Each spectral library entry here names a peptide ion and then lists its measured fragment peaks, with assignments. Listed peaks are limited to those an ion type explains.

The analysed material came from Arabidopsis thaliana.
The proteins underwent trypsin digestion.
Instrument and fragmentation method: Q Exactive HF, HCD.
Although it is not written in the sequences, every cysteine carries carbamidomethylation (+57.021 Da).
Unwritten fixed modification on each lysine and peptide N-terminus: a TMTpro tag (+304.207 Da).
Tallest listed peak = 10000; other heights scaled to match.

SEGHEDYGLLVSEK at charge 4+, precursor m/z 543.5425
102.055,981[Imm-E]  110.072,1020[Imm-H]
136.076,977[Imm-Y]  187.108,331[int VS]
189.087,904[int SE-CO]  217.082,589[int SE]
281.679,653[y2-H2O^2]  305.214,698[tag ion]
358.188,1290[b4^2]  422.709,1322[b5^2]
451.319,5229[y1]  471.219,450[b6-H2O^2]
480.223,4382[b6^2]  561.755,1340[b7^2]
562.351,421[y2-H2O]  578.310,798[b3]
580.361,1238[y2]  581.259,494[b8-H2O^2]
590.265,10000[b8^2]  646.807,1221[b9^2]
667.394,2600[y3]  715.369,411[b4]
Confidence: near certain, 99%

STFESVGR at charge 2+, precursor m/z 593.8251
120.081,2027[Imm-F]  158.092,2775[y1-NH3]
175.119,8635[y1]  215.114,1892[y2-NH3]
305.214,10000[tag ion]  392.247,4766[b1]
418.241,5234[y4]  856.436,2235[b5]
Confidence: near certain, 99%

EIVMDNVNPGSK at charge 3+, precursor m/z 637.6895
104.053,2241[Imm-M]  155.082,956[int PG]
247.075,928[int MD]  305.214,4218[tag ion]
346.717,1663[y4^2]  406.262,1057[a1]
434.257,4487[b1]  451.320,10000[y1]
519.347,826[a2]  538.353,2177[y2]
547.341,5218[b2]  595.374,3226[y3]
646.410,6728[b3]  692.426,4611[y4]
777.450,1278[b4]  892.478,2634[b5]
1006.520,1829[b6]
Confidence: near certain, 99%

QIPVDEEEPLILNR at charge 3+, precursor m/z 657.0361
102.055,1991[Imm-E]  169.134,1511[int PV-CO]
175.119,3105[y1]  183.149,2185[int IP-CO]
197.129,720[int PV]  211.144,2214[int IP]
217.082,748[int DE-CO]  231.098,2024[int EE-CO]
241.082,801[int EE-H2O]  245.077,1544[int DE]
259.092,1022[int EE]  305.214,1045[tag ion]
312.155,2673[int PVD]  324.228,964[int PLI]
402.246,1570[y3]  405.277,756[a1]
433.273,8003[b1]  441.198,830[int PVDE]
515.331,1868[y4]  518.362,1335[a2]
546.357,10000[b2]  628.413,1207[y5]
725.466,7358[y6]  742.478,1268[b4]
854.510,1210[y7]  857.505,1196[b5]
983.549,778[y8]  1227.620,1003[y10]
Confidence: near certain, 99%